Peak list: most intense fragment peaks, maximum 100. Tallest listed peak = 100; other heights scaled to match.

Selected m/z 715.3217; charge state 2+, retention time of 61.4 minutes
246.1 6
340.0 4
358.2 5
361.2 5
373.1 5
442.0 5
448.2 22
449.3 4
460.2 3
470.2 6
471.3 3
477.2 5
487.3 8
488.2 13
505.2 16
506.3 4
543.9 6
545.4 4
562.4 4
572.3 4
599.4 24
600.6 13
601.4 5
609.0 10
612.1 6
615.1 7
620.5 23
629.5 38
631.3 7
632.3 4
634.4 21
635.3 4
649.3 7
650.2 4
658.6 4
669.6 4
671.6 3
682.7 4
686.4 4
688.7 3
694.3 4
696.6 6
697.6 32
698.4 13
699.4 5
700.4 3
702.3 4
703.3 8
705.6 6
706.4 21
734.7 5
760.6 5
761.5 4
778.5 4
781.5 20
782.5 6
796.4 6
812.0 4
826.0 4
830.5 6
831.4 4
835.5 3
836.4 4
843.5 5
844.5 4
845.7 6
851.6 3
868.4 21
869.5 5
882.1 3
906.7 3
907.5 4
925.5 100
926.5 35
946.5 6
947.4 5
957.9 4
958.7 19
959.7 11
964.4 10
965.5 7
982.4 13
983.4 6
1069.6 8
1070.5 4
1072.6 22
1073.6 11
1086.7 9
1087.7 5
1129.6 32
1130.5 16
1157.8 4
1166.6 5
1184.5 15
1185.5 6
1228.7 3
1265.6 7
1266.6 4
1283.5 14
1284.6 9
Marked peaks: y2 246.1 | y3 361.2 | y4 448.2 | y5 634.4 | y6 781.5 | y7 868.4 | y8 925.5 | y9 1072.6 | y10 1129.6 | y11(2+) 629.5 | b4 358.2 | b5 505.2 | b6 562.4 | b7 649.3 | b8 796.4 | b9 982.4 | b10 1069.6 | b11 1184.5 | b12 1283.5 | y8-H2O 907.5 | y11-H2O(2+) 620.5 | b5-H2O 487.3 | b5-NH3 488.2 | b7-H2O 631.3 | b9-H2O 964.4 | b12-H2O 1265.6 | a5 477.2 | parent-H2O(2+) 706.4 | y4 M+1 449.3 | b5 M+1 506.3 | y5 M+1 635.3 | b7 M+1 650.2 | y6 M+1 782.5 | y7 M+1 869.5 | y8 M+1 926.5 | b9 M+1 983.4 | b10 M+1 1070.5 | y9 M+1 1073.6 | y10 M+1 1130.5 | b11 M+1 1185.5 | b12 M+1 1284.6
Matches:
* GDQGFGSFWSDVK - 99%
PTMs: none
Calculated monoisotopic mass: 1428.6310 Da
Matched intensity: 62%
Measured neutral mass: 1428.629 Da

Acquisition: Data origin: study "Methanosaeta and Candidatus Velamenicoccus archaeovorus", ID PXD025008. Recorded for this sample: run type: fraction series; organism: Methanosaeta and Candidatus Velamenicoccus archaeovorus (enrichment culture); material: cells; medium: methanogenic medium with limonene as carbon source; extract: 10 000 S pellet (10kS cells); fraction: gel slice 04. The proteins were cleaved with trypsin. The mass spectrometer used was LTQ Orbitrap Velos, with CID as the fragmentation method. Fragment masses are of low resolution, good to about 0.5 m/z.